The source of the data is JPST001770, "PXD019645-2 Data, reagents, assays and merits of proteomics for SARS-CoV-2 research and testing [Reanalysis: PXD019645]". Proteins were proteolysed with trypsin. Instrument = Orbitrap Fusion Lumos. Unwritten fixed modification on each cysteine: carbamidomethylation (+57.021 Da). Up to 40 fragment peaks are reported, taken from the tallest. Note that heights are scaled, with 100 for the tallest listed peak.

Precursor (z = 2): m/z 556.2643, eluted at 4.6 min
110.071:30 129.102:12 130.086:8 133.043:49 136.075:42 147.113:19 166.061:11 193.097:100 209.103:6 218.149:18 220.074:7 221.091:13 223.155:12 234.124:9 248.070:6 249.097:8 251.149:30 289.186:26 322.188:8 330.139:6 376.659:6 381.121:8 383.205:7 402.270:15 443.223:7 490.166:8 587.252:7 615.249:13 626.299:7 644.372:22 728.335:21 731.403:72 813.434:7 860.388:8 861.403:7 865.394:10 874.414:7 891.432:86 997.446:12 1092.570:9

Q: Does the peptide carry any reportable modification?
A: Modifications to report: none.

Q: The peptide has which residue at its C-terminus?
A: Lysine, K.

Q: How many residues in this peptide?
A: 10 amino acid residues.

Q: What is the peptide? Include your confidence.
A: GYCSNQLAAK
Certainty: very strong, 99%

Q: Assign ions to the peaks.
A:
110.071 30 none
129.102 12 y1-H2O
130.086 8 y1-NH3
133.043 49 Imm-C(cam)
136.075 42 Imm-Y
147.113 19 y1
166.061 11 none
193.097 100 a2
209.103 6 none
218.149 18 y2
220.074 7 internal CS-CO
221.091 13 b2
223.155 12 none
234.124 9 none
248.070 6 internal CS
249.097 8 none
251.149 30 none
289.186 26 y3
322.188 8 none
330.139 6 internal SNQ
376.659 6 none
381.121 8 b3
383.205 7 none
402.270 15 y4
443.223 7 internal SNQL
490.166 8 internal CSNQ
587.252 7 none
615.249 13 none
626.299 7 none
644.372 22 y6
728.335 21 none
731.403 72 y7
813.434 7 none
860.388 8 none
861.403 7 none
865.394 10 none
874.414 7 y8-NH3
891.432 86 y8
997.446 12 none
1092.570 9 none

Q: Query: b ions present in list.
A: b2 and b3.

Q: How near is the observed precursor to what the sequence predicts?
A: Referenced to the computed m/z of 556.2637, the error is +1.1 ppm.

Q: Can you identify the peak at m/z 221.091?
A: It is b2 at m/z 221.091: the first 2 residues (GY), charge 1+.